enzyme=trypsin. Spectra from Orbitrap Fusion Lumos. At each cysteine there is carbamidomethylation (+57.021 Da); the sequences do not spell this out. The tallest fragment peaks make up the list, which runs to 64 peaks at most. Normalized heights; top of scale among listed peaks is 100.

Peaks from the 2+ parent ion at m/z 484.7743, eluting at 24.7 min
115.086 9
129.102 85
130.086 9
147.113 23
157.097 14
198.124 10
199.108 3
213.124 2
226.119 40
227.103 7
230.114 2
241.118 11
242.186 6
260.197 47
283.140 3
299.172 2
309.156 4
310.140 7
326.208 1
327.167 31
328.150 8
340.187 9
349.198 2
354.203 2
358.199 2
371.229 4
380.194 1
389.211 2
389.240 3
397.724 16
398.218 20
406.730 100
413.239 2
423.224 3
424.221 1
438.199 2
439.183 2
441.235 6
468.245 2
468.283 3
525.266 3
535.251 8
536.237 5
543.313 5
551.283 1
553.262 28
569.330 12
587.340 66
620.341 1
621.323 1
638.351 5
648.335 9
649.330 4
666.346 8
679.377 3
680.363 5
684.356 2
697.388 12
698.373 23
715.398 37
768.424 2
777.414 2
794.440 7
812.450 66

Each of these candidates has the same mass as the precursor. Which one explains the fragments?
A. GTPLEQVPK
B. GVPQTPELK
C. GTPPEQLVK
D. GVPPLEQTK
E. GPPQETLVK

Answer B: GVPQTPELK.

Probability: 99%
Annotation: y1 at 147.113, y2 at 260.197, y3 at 389.240, y5 at 587.340, y6 at 715.398, y6^2 at 358.199, y7 at 812.450, y7^2 at 406.730, b2 at 157.097, y1-17 at 130.086, y2-18 at 242.186, y3-18 at 371.229, y4-18 at 468.283, y5-18 at 569.330, y6-18 at 697.388, y6-17 at 698.373, y6-18^2 at 349.198, y7-18 at 794.440, y7-18^2 at 397.724, y7-17^2 at 398.218, a2 at 129.102, internal PQ-28 at 198.124, internal TP at 199.108, internal PQ at 226.119, internal PE at 227.103, internal QT at 230.114, internal PQT-18 at 309.156, internal TPE-18 at 310.140, internal PQT at 327.167, internal TPE at 328.150, internal PEL at 340.187, internal PQTP at 424.221, internal TPEL at 441.235, internal PQTPE at 553.262, internal PQTPEL at 666.346